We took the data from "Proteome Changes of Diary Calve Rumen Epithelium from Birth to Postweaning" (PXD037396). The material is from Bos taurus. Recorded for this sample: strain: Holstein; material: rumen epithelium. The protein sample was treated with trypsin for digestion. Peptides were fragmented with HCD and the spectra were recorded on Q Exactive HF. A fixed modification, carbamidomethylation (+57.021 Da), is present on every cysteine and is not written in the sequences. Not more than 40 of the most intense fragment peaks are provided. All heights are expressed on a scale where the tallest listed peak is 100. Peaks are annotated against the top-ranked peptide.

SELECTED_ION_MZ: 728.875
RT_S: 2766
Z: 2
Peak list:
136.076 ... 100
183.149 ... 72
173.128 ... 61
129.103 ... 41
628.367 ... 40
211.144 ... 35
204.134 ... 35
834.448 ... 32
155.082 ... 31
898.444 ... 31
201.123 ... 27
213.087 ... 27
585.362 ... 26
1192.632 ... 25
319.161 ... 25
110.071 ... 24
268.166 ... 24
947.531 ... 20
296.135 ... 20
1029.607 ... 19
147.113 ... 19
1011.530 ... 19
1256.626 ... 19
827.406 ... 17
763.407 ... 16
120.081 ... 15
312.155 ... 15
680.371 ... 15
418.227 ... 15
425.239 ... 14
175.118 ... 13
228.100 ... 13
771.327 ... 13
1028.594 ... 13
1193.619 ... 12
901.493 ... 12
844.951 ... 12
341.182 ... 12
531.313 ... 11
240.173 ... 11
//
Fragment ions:
m/z 175.118: y1
m/z 680.371: y6
m/z 827.406: y7
m/z 898.444: y8
m/z 1011.530: y9
m/z 1256.626: y12
m/z 201.123: b2
m/z 763.407: y7-CH4SO
m/z 834.448: y8-CH4SO
m/z 947.531: y9-CH4SO
m/z 1192.632: y12-CH4SO
m/z 173.128: a2
m/z 136.076: imm Y
Sequence: SISSALAM(+15.99)TYLGAR 85%
Formula: C62H105N17O21S
Intensity explained: 39%
Cleavages seen: 6 of 13
Cleavage: one end was not made by the enzyme